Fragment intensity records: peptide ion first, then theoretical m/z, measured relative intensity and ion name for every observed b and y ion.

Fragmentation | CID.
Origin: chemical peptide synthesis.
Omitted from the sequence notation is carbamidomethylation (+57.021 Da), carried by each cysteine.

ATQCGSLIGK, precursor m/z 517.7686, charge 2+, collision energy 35
[147.1128, 2] = y1|[173.0921, 8] = b2|[204.1343, 49] = y2|[301.1506, 5] = b3|[317.2183, 21] = y3
[367.6969, 2] = y7++|[430.3024, 9] = y4|[431.7262, 100] = y8++|[461.1813, 33] = b4|[482.2500, 24] = y9++
[574.3559, 61] = y6|[605.2348, 6] = b6|[718.3188, 11] = b7|[734.3865, 83] = y7|[831.4029, 39] = b8
[862.4451, 24] = y8|[888.4244, 11] = b9

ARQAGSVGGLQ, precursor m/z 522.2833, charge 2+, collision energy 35
[147.0764, 3] = y1|[228.1455, 5] = b2|[260.1605, 12] = y2|[317.1819, 9] = y3|[356.2041, 8] = b3
[374.2034, 41] = y4|[392.7067, 3] = b9++|[427.2412, 21] = b4|[449.2487, 29] = b10++|[473.2718, 19] = y5
[484.2627, 12] = b5|[486.7647, 3] = y10++|[560.3038, 8] = y6|[571.2947, 21] = b6|[617.3253, 13] = y7
[670.3631, 69] = b7|[688.3624, 5] = y8|[727.3846, 23] = b8|[784.4060, 22] = b9|[816.4210, 6] = y9
[897.4901, 100] = b10

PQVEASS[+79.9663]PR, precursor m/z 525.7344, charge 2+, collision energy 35
[175.1190, 5] = y1|[226.1186, 47] = b2|[272.1717, 100] = y2|[325.1870, 27] = b3|[439.1701, 9] = y3
[454.2296, 14] = b4|[477.2080, 92] = y8++|[597.2392, 18] = y5|[612.2988, 5] = b6|[726.2818, 25] = y6
[779.2971, 3] = b7|[825.3502, 72] = y7|[953.4088, 1] = y8

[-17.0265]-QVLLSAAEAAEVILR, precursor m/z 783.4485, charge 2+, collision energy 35
[288.2030, 62] = y2|[324.1918, 17] = b3|[386.2398, 4] = y7++|[401.2871, 68] = y3|[437.2758, 41] = b4
[450.7611, 2] = y8++|[486.2797, 15] = y9++|[500.3555, 70] = y4|[521.7982, 29] = y10++|[524.3079, 61] = b5
[565.3142, 4] = y11++|[595.3450, 29] = b6|[621.8563, 20] = y12++|[629.3981, 76] = y5|[666.3821, 52] = b7
[678.3983, 25] = y13++|[700.4352, 67] = y6|[727.9325, 65] = y14++|[771.4723, 44] = y7|[795.4247, 11] = b8
[866.4618, 51] = b9|[900.5149, 59] = y8|[937.4989, 64] = b10|[971.5520, 82] = y9|[1042.5891, 32] = y10
[1066.5415, 49] = b11|[1129.6212, 46] = y11|[1165.6100, 80] = b12|[1278.6940, 100] = b13|[1391.7781, 53] = b14

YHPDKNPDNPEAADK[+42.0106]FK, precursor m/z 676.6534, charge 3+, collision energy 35
[301.1295, 19] = b2|[464.2867, 1] = y3|[474.2453, 3] = y8++|[484.2170, 2] = b8++|[541.2385, 1] = b9++
[637.3066, 1] = y11++|[650.3508, 1] = y5|[654.2862, 1] = b11++|[721.3879, 2] = y6|[758.3755, 3] = y13++
[864.4154, 100] = y15++|[947.4833, 5] = y8|[1061.5262, 3] = y9|[1081.4697, 1] = b9|[1273.6060, 1] = y11

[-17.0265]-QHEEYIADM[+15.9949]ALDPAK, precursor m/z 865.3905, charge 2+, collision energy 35
[249.0982, 4] = b2|[315.2027, 33] = y3|[378.1408, 13] = b3|[430.2296, 22] = y4|[507.1834, 40] = b4
[543.3137, 6] = y5|[614.3508, 9] = y6|[670.2467, 89] = b5|[756.8192, 4] = b13++|[761.3862, 22] = y7
[783.3308, 46] = b6|[854.3679, 13] = b7|[876.4131, 26] = y8|[947.4503, 100] = y9|[969.3948, 19] = b8
[1060.5343, 53] = y10|[1116.4303, 10] = b9|[1187.4674, 16] = b10|[1223.5977, 30] = y11|[1300.5514, 32] = b11
[1352.6403, 14] = y12|[1415.5784, 52] = b12|[1481.6829, 7] = y13|[1583.6682, 6] = b14

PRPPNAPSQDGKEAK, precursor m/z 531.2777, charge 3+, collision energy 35
[218.1499, 22] = y2|[224.6370, 1] = b4++|[254.1611, 19] = b2|[266.6581, 5] = y5++|[281.6584, 2] = b5++
[317.1770, 13] = b6++|[324.1716, 2] = y6++|[347.1925, 3] = y3|[365.7034, 4] = b7++|[388.2009, 3] = y7++
[409.2194, 7] = b8++|[431.7169, 2] = y8++|[473.2487, 7] = b9++|[475.2875, 2] = y4|[480.2433, 88] = y9++
[515.7618, 17] = y10++|[530.7621, 1] = b10++|[559.2729, 1] = b11++|[562.3096, 26] = b5|[621.3097, 4] = y12++
[623.3204, 6] = b12++|[633.3467, 68] = b6|[647.3359, 18] = y6|[669.8361, 14] = y13++|[687.8417, 100] = b13++
[723.3602, 16] = b14++|[775.3945, 5] = y7|[817.4315, 3] = b8|[862.4265, 12] = y8|[945.4901, 2] = b9
[959.4792, 19] = y9|[1030.5164, 1] = y10|[1060.5171, 3] = b10

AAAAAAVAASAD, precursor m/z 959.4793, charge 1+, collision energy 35
[285.1557, 2] = b4|[356.1928, 5] = b5|[427.2299, 10] = b6|[526.2984, 24] = b7|[597.3355, 50] = b8
[668.3726, 93] = b9|[755.4046, 74] = b10|[817.4050, 14] = y10|[826.4418, 100] = b11|[888.4421, 2] = y11

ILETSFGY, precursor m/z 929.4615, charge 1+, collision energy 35
[356.2180, 4] = b3|[386.1711, 14] = y3|[457.2657, 13] = b4|[473.2031, 8] = y4|[544.2977, 26] = b5
[574.2507, 27] = y5|[691.3661, 70] = b6|[703.2933, 32] = y6|[748.3876, 100] = b7|[816.3774, 3] = y7

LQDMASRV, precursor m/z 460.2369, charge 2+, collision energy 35
[242.1499, 38] = b2|[274.1874, 2] = y2|[339.6656, 1] = y6++|[357.1768, 15] = b3|[361.2194, 10] = y3
[401.6974, 24] = b7++|[403.6949, 9] = y7++|[432.2565, 17] = y4|[488.2173, 4] = b4|[559.2545, 3] = b5
[563.2970, 14] = y5|[678.3239, 100] = y6|[802.3876, 2] = b7|[806.3825, 2] = y7

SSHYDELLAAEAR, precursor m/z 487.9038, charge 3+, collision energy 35
[175.0713, 1] = b2|[223.6215, 2] = y4++|[246.1561, 8] = y2|[259.1401, 16] = y5++|[315.6821, 23] = y6++
[372.2242, 1] = y7++|[375.1987, 27] = y3|[416.6772, 17] = b7++|[446.2358, 75] = y4|[473.2193, 97] = b8++
[475.1936, 2] = b4|[508.7378, 88] = b9++|[517.2729, 100] = y5|[544.2563, 33] = b10++|[590.2205, 2] = b5
[608.7776, 10] = b11++|[630.3569, 14] = y6|[644.3200, 3] = y11++|[719.2631, 4] = b6|[832.3472, 33] = b7
[945.4312, 13] = b8|[1016.4683, 1] = b9

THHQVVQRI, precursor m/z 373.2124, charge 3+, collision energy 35
[188.5900, 2] = b3++|[239.1139, 24] = b2|[252.6193, 26] = b4++|[258.1686, 18] = y4++|[288.2030, 93] = y2
[302.1535, 58] = b5++|[307.7029, 3] = y5++|[351.6877, 36] = b6++|[376.1728, 5] = b3|[416.2616, 83] = y3
[440.2616, 19] = y7++|[493.7676, 3] = b8++|[504.2314, 18] = b4|[508.7910, 15] = y8++|[515.3300, 100] = y4
[603.2997, 15] = b5|[614.3984, 13] = y5|[742.4570, 1] = y6

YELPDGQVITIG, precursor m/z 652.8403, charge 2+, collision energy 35
[290.1711, 25] = y3|[293.1132, 35] = b2|[403.2551, 20] = y4|[406.1973, 50] = b3|[502.3235, 60] = y5
[503.2500, 15] = b4|[618.2770, 10] = b5|[630.3821, 55] = y6|[803.3570, 95] = b7|[899.4833, 100] = y9
[902.4254, 45] = b8|[1015.5095, 85] = b9|[1116.5571, 50] = b10

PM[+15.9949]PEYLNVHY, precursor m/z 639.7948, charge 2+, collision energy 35
[245.0954, 35] = b2|[319.1401, 8] = y2|[418.2085, 2] = y3|[471.1908, 2] = b4|[517.7507, 10] = y8++
[532.2514, 5] = y4|[549.2579, 21] = b9++|[591.2684, 8] = y9++|[645.3355, 2] = y5|[747.3382, 4] = b6
[808.3988, 5] = y6|[861.3811, 3] = b7|[960.4495, 12] = b8|[1034.4941, 100] = y8